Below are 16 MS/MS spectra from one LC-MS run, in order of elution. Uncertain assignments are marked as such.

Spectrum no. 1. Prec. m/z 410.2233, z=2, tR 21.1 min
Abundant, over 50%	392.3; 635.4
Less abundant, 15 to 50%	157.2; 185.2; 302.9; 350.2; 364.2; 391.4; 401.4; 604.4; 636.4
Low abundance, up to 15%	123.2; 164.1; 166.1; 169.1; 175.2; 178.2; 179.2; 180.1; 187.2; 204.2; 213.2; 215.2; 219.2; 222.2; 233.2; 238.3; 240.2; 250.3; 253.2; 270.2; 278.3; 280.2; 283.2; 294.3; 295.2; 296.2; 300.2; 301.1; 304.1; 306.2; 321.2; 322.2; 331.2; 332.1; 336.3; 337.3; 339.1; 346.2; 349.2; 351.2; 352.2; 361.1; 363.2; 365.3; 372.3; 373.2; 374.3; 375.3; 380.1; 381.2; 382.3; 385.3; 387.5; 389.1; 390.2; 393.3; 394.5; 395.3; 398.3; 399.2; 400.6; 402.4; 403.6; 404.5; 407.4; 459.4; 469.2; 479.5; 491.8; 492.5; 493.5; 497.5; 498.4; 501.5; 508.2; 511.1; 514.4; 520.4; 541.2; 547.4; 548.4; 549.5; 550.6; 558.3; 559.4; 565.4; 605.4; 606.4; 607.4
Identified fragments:
175.2 y1 +R
306.2 y2 +M
407.4 y3 +T
520.4 y4 +L
635.4 y5 +D
185.2 b2 +AL
300.2 b3 +D
514.4 b5 +LT
395.3 b4-H2O
157.2 a2 or y1-H2O
401.4 precursor-H2O++
636.4 y5 isotope
Possible sequences:
#1 ALDLTMR 0.85

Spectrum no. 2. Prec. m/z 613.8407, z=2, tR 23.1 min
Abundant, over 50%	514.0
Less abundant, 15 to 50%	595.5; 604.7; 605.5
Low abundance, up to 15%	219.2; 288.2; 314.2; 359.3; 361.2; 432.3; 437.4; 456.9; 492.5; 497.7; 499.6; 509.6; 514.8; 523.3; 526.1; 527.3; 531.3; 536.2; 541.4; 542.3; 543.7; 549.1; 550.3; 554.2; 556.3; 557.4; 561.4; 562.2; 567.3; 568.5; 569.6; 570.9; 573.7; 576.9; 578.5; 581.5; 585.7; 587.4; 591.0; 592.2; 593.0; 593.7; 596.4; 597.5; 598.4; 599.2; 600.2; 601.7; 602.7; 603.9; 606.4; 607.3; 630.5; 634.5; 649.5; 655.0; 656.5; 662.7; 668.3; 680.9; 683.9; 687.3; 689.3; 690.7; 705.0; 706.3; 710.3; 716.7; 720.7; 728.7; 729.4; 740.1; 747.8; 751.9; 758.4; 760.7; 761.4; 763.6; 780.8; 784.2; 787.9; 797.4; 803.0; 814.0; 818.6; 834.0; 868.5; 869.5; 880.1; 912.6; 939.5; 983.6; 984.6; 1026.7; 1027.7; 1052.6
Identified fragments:
359.3 y3 +ALR
729.4 y6 +EQL
1026.7 y9 +PAE
514.0 y9++
868.5 b8
939.5 b9 +A
1052.6 b10 +L
912.6 y8-NH3
604.7 precursor-H2O++
869.5 b8 isotope
1027.7 y9 isotope
Possible sequences:
#1 LSPAEEQLALR 0.45

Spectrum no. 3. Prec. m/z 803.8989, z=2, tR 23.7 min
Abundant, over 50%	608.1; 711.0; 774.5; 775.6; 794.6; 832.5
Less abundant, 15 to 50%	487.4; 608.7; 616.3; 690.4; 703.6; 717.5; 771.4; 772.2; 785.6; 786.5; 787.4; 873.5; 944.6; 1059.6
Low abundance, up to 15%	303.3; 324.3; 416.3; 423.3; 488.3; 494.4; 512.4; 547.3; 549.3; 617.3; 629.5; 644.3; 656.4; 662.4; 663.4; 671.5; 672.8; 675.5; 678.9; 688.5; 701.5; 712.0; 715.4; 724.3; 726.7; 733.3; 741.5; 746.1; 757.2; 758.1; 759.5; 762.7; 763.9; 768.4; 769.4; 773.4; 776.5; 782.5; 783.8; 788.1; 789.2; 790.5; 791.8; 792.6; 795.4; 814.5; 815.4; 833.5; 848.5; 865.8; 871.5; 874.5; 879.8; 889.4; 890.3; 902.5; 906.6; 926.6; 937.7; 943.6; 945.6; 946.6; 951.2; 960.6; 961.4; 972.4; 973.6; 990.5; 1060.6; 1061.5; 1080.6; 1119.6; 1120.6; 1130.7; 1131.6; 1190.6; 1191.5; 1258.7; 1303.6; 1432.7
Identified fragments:
303.3 y2 +QR
416.3 y3 +L
487.4 y4 +A
616.3 y5 +E
717.5 y6 +T
774.5 y7 +G
873.5 y8 +V
944.6 y9 +A
1059.6 y10 +D
1130.7 y11 +A
1258.7 y12 +Q
703.6 y13++ +M[Oxidation]
547.3 b5
662.4 b6 +D
733.3 b7 +A
832.5 b8 +V
889.4 b9 +G
990.5 b10 +T
1119.6 b11 +E
1190.6 b12 +A
1303.6 b13 +L
926.6 y9-H2O
644.3 b6-H2O
715.4 b7-H2O
814.5 b8-H2O
871.5 b9-H2O
972.4 b10-H2O
794.6 precursor-H2O++
488.3 y4 isotope
617.3 y5 isotope
775.6 y7 isotope
833.5 b8 isotope
874.5 y8 isotope
945.6 y9 isotope
1060.6 y10 isotope
1120.6 b11 isotope
1131.6 y11 isotope
1191.5 b12 isotope
Possible sequences:
#1 ISM[Oxidation]QADAVGTEALQR as its M+1 isotope 0.90

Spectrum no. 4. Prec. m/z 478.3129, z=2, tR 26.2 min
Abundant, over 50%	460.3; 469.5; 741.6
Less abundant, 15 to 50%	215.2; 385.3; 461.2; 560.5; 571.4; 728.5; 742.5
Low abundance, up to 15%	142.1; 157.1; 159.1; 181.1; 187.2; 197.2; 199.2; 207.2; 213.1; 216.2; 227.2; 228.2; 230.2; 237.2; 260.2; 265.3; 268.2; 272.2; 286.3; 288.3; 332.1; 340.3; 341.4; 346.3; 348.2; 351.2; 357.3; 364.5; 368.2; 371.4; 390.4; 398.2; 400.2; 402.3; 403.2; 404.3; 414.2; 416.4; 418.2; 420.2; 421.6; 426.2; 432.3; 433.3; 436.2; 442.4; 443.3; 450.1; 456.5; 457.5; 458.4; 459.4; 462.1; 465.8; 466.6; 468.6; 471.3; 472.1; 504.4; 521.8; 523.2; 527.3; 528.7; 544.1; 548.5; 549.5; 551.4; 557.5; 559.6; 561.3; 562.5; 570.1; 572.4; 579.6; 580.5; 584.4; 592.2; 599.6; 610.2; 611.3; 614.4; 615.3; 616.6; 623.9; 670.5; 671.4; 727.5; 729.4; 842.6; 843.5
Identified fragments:
260.2 y2 +LK
571.4 y5 +PTL
670.5 y6 +V
741.6 y7 +A
842.6 y8 +T
215.2 b2 +IT
385.3 b4 +AV
197.2 b2-H2O
268.2 b3-H2O
187.2 a2
469.5 precursor-H2O++
572.4 y5 isotope
671.4 y6 isotope
742.5 y7 isotope
843.5 y8 isotope
Possible sequences:
#1 ITAVPTLLK 0.75

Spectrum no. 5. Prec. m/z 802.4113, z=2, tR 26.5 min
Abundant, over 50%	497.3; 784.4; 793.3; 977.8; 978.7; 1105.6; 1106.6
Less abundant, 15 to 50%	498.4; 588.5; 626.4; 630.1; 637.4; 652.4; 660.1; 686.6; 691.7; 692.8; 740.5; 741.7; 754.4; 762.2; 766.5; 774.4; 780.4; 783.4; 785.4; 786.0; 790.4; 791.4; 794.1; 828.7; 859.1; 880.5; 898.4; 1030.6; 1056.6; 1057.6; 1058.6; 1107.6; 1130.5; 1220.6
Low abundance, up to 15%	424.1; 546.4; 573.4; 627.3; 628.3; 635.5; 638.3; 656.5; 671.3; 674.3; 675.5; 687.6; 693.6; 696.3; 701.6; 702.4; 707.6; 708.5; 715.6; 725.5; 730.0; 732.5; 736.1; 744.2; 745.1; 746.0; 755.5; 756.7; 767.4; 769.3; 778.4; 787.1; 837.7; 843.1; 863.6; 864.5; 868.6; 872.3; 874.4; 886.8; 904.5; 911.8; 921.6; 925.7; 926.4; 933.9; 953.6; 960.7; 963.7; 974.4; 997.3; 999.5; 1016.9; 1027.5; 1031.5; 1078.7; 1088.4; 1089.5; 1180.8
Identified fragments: -
Possible sequences: unassigned

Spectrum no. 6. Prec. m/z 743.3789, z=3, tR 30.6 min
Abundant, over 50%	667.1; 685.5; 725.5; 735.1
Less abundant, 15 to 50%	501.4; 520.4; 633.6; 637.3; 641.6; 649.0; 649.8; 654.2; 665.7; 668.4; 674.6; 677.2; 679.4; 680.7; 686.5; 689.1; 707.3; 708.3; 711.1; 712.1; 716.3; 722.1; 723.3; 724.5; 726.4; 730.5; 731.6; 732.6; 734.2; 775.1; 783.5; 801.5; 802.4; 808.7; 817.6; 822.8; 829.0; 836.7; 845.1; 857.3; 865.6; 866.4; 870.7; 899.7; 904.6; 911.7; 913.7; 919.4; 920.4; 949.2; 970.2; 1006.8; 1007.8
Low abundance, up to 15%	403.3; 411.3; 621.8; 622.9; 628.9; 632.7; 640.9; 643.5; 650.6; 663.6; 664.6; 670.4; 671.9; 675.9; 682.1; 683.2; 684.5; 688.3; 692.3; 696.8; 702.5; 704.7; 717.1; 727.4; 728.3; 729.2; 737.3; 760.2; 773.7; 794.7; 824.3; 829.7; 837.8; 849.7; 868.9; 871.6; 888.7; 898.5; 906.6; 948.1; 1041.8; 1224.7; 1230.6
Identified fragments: -
Possible sequences: unknown

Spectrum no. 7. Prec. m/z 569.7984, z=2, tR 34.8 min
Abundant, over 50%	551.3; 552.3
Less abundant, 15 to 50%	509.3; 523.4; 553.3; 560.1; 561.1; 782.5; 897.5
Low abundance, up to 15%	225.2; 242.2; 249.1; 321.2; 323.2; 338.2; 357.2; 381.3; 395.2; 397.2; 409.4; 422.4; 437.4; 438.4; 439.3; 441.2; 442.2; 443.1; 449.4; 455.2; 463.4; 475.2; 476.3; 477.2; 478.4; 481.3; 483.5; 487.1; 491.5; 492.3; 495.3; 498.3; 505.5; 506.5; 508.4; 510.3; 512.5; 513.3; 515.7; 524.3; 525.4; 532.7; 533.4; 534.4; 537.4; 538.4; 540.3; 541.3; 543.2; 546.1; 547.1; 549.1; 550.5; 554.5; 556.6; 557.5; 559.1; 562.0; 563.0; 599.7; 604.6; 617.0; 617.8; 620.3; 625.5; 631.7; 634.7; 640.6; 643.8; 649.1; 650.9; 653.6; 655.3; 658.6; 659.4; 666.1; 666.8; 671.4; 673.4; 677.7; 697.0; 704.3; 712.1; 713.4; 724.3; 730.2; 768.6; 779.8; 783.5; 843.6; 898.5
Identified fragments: -
Possible sequences: no confident match

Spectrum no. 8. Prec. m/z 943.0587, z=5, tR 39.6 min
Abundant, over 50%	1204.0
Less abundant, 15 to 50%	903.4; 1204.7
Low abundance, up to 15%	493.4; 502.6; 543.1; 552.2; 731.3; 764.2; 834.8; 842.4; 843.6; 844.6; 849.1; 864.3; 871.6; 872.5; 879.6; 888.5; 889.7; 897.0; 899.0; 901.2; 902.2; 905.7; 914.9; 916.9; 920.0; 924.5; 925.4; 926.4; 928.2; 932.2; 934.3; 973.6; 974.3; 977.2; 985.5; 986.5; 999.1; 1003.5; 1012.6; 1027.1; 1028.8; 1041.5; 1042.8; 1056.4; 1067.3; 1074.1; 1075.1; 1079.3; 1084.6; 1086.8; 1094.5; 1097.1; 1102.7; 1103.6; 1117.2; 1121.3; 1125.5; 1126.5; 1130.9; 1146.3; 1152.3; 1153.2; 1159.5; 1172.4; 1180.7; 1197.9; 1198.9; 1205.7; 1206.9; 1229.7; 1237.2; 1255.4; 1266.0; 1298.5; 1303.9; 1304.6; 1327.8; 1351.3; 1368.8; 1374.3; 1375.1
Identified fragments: -
Possible sequences: unassigned

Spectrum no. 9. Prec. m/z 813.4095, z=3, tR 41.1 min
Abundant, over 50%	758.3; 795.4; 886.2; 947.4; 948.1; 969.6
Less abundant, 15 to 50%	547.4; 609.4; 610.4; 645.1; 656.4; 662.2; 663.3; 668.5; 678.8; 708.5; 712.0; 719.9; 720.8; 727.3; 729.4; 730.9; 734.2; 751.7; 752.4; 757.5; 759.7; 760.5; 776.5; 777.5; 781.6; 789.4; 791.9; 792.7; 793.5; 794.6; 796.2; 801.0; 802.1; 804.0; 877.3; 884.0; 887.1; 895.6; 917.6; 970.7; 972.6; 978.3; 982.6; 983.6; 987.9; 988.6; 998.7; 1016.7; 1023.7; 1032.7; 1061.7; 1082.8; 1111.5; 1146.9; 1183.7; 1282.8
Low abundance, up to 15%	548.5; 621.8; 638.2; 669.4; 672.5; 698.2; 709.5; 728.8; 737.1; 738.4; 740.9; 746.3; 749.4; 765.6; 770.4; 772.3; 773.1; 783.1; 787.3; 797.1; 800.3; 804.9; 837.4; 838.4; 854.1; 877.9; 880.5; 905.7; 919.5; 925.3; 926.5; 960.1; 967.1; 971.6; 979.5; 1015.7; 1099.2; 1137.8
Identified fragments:
668.5 y6
895.6 y8 +NL
982.6 y9 +S
917.6 y17++
1099.2 y20++ +PHE
752.4 b6
880.5 b7 +Q
621.8 b11++
886.2 b16++
1061.7 b19++ +GM[Oxidation]F
1146.9 b21++ +GI
672.5 y12++ or b12++
669.4 y6 isotope
983.6 y9 isotope
Possible sequences:
#1 LQPHEFQGGTFTISNLGM[Oxidation]FGIK 0.95

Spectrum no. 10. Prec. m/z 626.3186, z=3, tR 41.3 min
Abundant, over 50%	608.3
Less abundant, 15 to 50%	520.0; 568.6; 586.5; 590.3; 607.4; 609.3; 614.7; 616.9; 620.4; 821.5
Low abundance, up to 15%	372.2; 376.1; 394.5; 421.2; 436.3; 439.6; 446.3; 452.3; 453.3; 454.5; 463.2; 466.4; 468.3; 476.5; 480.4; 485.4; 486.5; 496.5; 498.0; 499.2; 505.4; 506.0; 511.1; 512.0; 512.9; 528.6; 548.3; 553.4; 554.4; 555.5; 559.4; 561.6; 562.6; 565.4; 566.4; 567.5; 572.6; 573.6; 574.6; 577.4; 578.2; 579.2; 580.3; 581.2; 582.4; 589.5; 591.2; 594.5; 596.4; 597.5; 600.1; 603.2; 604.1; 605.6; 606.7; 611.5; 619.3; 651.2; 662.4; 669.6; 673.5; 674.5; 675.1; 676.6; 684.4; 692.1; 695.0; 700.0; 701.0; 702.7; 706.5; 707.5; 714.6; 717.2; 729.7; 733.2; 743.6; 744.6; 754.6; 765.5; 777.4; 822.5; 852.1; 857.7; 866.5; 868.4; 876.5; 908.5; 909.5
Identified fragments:
559.4 y5
706.5 y6 +F
821.5 y7 +D
908.5 y8 +S
562.6 y10++ +NT
868.4 b7
586.5 b10++ +TSD
520.0 b9-H2O++
620.4 precursor-H2O+++
707.5 y6 isotope
822.5 y7 isotope
909.5 y8 isotope
Possible sequences:
#1 LNEHFLNTSDFLDAIK 0.50

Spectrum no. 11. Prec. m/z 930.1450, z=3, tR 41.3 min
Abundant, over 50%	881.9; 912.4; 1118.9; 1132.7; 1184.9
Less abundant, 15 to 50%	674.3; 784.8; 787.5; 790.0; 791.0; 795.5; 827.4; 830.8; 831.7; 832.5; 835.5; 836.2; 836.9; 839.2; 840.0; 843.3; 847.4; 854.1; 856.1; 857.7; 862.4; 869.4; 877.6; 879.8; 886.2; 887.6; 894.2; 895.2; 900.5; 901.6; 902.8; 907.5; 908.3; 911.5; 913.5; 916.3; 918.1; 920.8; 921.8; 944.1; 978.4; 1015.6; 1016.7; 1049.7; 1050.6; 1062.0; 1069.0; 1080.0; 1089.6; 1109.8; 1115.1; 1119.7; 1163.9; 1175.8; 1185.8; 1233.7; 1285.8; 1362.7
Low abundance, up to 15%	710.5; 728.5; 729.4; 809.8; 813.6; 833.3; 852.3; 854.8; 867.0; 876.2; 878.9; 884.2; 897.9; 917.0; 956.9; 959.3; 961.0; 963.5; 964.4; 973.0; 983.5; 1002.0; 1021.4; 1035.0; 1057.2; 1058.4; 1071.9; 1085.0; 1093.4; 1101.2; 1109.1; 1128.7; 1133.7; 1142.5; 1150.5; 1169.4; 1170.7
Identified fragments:
674.3 y6
787.5 y7 +L
916.3 y8 +E
1015.6 y9 +V
1128.7 y10 +I
1057.2 y19++
1184.9 y22++ +PAS
795.5 b15++
887.6 b17++ +AI
Possible sequences:
#1 SGFEPASLKEEVGEEAIVELVENGKK 0.55

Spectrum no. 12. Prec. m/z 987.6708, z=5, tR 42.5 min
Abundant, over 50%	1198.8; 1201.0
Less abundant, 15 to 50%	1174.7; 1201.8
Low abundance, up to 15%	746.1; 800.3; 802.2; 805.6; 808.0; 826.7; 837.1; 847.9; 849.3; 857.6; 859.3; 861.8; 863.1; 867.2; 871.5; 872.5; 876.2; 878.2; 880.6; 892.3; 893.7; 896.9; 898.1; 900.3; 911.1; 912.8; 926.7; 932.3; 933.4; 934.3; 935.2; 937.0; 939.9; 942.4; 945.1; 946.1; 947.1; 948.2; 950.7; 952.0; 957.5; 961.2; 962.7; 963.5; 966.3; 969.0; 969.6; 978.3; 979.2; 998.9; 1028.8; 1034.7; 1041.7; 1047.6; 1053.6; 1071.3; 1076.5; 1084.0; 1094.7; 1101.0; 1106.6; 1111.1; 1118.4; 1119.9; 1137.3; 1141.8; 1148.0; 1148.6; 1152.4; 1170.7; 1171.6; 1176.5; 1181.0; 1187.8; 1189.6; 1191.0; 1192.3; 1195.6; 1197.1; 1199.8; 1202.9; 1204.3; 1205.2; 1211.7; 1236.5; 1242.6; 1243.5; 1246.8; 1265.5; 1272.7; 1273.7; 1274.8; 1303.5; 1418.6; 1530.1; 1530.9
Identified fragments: -
Possible sequences: no confident match

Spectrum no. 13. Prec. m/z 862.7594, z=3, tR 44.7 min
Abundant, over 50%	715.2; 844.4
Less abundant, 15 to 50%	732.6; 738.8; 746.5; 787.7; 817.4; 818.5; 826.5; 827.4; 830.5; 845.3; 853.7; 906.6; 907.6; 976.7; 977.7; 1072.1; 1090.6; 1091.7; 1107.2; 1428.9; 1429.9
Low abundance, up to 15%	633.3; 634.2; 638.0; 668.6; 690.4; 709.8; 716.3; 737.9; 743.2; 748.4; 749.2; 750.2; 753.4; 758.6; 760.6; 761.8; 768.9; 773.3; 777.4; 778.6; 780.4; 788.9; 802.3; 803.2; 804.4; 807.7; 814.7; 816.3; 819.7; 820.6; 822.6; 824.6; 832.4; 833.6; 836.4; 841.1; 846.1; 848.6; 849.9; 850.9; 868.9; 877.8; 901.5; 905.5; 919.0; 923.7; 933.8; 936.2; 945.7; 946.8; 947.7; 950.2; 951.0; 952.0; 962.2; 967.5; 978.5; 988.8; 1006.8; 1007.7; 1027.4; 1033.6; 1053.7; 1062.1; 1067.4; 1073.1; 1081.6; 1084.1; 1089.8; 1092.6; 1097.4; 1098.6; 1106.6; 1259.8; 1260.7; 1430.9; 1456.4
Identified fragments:
844.4 y7
906.6 y16++
715.2 y19+++ +ELS
836.4 b15++
936.2 b17++ +AQ
1090.6 b20++ +GDH
Possible sequences:
#1 [Gln->pyro-Glu]-QGLYELSASNFELHVAQGDHFIK 0.40

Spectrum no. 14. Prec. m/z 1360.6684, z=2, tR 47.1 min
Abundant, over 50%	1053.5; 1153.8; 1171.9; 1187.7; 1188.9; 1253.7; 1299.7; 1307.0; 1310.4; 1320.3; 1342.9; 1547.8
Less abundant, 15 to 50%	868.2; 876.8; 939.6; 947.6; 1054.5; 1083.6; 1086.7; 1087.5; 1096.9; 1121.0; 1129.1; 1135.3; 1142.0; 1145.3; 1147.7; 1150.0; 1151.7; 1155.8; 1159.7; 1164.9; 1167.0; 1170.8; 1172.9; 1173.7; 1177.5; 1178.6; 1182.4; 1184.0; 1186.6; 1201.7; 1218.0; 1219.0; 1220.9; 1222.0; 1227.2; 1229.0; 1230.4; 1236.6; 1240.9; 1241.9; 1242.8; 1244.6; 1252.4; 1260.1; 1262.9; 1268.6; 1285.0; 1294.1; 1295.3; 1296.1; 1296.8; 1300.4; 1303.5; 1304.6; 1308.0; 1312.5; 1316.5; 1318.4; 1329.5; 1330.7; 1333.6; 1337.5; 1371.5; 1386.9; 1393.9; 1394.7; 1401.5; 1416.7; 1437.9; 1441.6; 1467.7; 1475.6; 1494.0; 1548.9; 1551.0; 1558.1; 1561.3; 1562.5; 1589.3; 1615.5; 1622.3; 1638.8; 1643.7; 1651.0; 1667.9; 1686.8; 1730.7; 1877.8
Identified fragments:
868.2 y8
1053.5 y10 +NA
1253.7 y12 +SL
1416.7 y13 +Y
1643.7 y15 +NL
1730.7 y16 +S
1877.8 y17 +M[Oxidation]
1310.4 y24++
1467.7 b13
1667.9 b15 +SL
1236.6 y12-NH3
939.6 y9 or y17++
1054.5 y10 isotope
Possible sequences:
#1 TTSDLLLVM[Oxidation]SNLYSLNAGSLTM[Oxidation]SEK 0.90

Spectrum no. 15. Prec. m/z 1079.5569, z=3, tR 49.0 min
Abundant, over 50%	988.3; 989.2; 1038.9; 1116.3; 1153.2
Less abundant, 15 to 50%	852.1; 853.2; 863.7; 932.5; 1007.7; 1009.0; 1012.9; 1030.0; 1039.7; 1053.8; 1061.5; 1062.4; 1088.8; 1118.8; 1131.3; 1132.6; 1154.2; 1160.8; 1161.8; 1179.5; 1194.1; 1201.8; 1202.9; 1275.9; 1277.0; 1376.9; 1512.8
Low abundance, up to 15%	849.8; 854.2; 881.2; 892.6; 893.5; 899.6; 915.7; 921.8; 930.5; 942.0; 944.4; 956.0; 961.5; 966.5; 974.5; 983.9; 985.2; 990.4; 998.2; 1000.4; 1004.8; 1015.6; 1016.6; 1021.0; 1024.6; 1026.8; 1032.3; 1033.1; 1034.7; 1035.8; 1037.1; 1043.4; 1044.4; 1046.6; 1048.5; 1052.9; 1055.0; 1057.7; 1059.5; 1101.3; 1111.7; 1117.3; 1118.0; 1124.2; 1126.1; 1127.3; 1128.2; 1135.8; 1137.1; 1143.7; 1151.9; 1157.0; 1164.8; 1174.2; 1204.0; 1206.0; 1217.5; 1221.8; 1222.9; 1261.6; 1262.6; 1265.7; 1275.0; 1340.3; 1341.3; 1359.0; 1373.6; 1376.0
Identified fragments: -
Possible sequences: unidentified

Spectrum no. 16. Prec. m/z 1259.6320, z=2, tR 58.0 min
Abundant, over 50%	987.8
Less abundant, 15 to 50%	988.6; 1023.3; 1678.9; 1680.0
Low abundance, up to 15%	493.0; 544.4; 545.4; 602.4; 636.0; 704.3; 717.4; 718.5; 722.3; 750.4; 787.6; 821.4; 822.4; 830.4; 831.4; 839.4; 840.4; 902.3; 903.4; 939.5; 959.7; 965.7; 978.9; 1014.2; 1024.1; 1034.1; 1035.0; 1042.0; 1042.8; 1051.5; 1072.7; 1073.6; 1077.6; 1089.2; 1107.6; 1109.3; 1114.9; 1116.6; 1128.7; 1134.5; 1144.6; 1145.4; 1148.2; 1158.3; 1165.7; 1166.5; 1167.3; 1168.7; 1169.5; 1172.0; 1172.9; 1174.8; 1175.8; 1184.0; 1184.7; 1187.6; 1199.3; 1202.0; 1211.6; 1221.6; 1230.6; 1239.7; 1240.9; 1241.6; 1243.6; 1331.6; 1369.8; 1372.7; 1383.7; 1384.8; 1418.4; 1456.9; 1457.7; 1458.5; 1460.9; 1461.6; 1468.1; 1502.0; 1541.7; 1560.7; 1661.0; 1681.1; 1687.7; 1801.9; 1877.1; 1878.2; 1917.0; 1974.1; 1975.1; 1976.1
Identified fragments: -
Possible sequences: unknown

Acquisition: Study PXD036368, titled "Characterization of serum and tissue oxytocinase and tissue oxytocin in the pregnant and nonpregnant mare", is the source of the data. The specimen is from Equus caballus. Protease used: trypsin. Acquisition instrument: Orbitrap Fusion. Fragment m/z values are accurate only to about 0.5.